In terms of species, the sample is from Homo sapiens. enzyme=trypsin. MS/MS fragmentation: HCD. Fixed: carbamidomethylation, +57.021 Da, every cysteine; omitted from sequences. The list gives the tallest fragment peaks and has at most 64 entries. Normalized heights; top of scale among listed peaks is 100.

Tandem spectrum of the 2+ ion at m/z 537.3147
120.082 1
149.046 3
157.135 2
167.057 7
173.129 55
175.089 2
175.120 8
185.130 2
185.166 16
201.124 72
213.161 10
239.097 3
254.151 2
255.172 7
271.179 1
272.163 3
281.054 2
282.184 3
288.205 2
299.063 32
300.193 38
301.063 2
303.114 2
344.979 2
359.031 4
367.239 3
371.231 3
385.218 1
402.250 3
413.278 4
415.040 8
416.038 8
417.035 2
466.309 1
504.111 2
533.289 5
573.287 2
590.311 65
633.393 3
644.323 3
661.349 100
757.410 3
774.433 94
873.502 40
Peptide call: SLVLAGMNLR, near certain, 99%
Elemental formula: C46H84N14O13S
Protein match: Leucine-rich repeat neuronal protein 2 (LRRN2, O75325)
Protein positions: 217-226
Organism: Homo sapiens
Precursor neutral mass: 1072.615 Da
Assigned peaks: 157.135 is int LA-CO | 173.129 is a2 | 175.120 is y1 | 185.130 is int LA | 185.166 is int LV-CO | 201.124 is b2 | 213.161 is int LV | 271.179 is y2-NH3 | 282.184 is b3-H2O | 288.205 is y2 | 300.193 is b3 | 303.114 is int GMN | 385.218 is y3-NH3 | 402.250 is y3 | 413.278 is b4 | 466.309 is b5-H2O | 533.289 is y4 | 573.287 is y5-NH3 | 590.311 is y5 | 644.323 is y6-NH3 | 661.349 is y6 | 757.410 is y7-NH3 | 774.433 is y7 | 873.502 is y8